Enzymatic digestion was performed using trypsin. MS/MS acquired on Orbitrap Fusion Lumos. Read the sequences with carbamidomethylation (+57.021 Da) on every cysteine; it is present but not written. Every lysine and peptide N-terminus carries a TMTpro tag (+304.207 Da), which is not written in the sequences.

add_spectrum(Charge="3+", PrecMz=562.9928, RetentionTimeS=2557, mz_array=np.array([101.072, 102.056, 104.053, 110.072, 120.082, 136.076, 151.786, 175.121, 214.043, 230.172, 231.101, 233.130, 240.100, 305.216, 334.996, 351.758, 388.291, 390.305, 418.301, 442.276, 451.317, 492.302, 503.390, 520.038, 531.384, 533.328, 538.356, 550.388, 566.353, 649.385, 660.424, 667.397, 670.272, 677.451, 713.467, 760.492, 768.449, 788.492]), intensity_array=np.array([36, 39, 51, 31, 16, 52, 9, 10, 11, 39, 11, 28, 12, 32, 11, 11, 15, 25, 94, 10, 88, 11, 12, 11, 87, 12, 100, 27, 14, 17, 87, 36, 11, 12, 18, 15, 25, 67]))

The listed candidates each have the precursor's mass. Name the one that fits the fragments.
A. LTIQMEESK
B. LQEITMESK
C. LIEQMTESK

The answer is C. b and y ion matches: 5 for A, 5 for B and 8 for C.

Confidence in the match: 0.99
Explained peaks: imm. Q 101.072 | imm. E 102.056 | imm. M 104.053 | whole tag 305.216 | a1 390.305 | b1 418.301 | y1 451.317 | a2 503.390 | b2 531.384 | y2 538.356 | y3-H2O 649.385 | b3 660.424 | y3 667.397 | a4 760.492 | y4 768.449 | b4 788.492